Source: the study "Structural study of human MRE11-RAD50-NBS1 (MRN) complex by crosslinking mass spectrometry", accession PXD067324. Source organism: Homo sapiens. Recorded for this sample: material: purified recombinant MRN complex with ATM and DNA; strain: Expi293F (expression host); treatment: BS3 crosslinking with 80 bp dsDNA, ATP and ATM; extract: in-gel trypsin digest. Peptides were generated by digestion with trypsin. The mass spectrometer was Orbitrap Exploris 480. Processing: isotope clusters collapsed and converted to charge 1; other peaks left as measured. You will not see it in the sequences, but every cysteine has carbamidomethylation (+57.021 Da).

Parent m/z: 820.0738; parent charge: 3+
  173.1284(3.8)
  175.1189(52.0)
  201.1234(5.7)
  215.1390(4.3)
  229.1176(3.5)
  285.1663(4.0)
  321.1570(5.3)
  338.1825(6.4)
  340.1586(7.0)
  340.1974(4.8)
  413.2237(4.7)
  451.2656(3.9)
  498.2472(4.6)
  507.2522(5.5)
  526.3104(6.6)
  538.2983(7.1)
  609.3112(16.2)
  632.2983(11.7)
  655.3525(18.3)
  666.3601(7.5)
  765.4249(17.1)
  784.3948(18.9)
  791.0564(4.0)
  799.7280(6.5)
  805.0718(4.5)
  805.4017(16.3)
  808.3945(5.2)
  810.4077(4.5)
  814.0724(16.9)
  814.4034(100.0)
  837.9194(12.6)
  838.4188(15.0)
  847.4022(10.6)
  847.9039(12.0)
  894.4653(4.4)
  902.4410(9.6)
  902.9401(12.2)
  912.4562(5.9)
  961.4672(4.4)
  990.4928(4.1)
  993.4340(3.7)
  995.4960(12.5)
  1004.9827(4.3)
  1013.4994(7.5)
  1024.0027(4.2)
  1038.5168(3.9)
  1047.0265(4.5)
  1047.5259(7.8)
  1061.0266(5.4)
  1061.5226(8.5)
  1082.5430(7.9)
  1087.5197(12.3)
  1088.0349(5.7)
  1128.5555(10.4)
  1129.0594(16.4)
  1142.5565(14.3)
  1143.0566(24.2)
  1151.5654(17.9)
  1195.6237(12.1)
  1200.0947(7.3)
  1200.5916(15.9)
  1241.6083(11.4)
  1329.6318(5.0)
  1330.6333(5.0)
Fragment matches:
175.1189 y_1
338.1825 y_2
451.2656 y_3
538.2983 y_4
666.3601 y_5
765.4249 y_6
894.4653 y_7
1082.5430 y_9
1195.6237 y_10
837.9194 y_14++
902.4410 y_15++
1151.5654 y_19++
285.1663 b_2
413.2237 b_3
526.3104 b_4
655.3525 b_5
784.3948 b_6
912.4562 b_7
1013.4994 b_8
507.2522 b_8++
632.2983 b_10++
847.4022 b_14++
1061.0266 b_18++
1142.5565 b_19++
321.1570 y_2-NH3
1329.6318 y_11-NH3
1143.0566 y_19-NH3++
498.2472 b_8-H2O++
814.0724 precursor-H2O+++
814.4034 precursor-NH3+++
173.1284 internal TV-CO
201.1234 internal TV
229.1176 internal EV
838.4188 y_14++ iso1
847.9039 b_14++ iso1
902.9401 y_15++ iso1
1061.5226 b_18++ iso1
1330.6333 y_11-NH3 iso1
Assignment: RQQLEEQTVELSTEVQSLYR, carrying a sodium ion in place of a proton (+21.982 Da) at an undetermined site (confidence 0.90)
From protein: DNA repair protein RAD50 (RAD50, Q92878) | Protein's organism: Homo sapiens